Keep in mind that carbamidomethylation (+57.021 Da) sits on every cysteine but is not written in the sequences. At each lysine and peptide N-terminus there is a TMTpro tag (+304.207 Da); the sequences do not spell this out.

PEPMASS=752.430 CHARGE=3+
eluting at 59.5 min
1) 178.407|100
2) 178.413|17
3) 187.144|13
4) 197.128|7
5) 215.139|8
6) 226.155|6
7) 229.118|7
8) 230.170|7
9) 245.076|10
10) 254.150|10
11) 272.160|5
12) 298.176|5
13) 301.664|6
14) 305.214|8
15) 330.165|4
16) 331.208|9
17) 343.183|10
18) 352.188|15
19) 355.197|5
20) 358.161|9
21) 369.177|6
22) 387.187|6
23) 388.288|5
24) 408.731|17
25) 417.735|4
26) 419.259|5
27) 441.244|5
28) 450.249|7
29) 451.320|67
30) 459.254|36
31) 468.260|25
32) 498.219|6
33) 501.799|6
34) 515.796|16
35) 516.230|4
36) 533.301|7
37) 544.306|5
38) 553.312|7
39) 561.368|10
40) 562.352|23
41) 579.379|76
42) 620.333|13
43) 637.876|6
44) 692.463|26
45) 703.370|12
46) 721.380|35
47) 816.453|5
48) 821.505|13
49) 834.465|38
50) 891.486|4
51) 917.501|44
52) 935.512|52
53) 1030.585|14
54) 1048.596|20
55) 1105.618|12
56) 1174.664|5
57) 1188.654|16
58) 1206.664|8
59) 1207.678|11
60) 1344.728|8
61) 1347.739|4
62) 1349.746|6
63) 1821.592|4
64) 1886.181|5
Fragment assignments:
  451.320 y1
  579.379 y2
  692.463 y3
  821.505 y4
  1207.678 y8
  419.259 b1
  533.301 b2
  620.333 b3
  721.380 b4
  834.465 b5
  935.512 b6
  1048.596 b7
  1105.618 b8
  1206.664 b9
  561.368 y2-H2O
  562.352 y2-NH3
  703.370 b4-H2O
  816.453 b5-H2O
  917.501 b6-H2O
  1030.585 b7-H2O
  1188.654 b9-H2O
  187.144 TL-CO internal
  197.128 TL-H2O internal
  215.139 TL internal
  229.118 ID internal
  245.076 DE internal
  254.150 TIG-H2O internal
  272.160 TIG internal
  330.165 TID internal
  358.161 IDE internal
  387.187 GTID internal
  305.214 intact tag
Best candidate: NNSTLTIGTIDEIQK (secure)
PTMs: only the fixed ones; Formula: C85[13C]14H169N21[15N]4O33; Share of listed intensity explained: 62%; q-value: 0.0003; Taxon: Homo sapiens

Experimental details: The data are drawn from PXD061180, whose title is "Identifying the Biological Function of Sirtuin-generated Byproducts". Species: Homo sapiens. Recorded for this sample: strain: HCT116; material: cell lysate; extract: soluble fraction after 48-58 °C heat gradient; multiplexed treatments: water control, O-acetyl-ADP-ribose, ADP-ribose, nicotinamide, NAD, AMP (1 mM each). Digest: trypsin. Instrument: Orbitrap Fusion Lumos, HCD.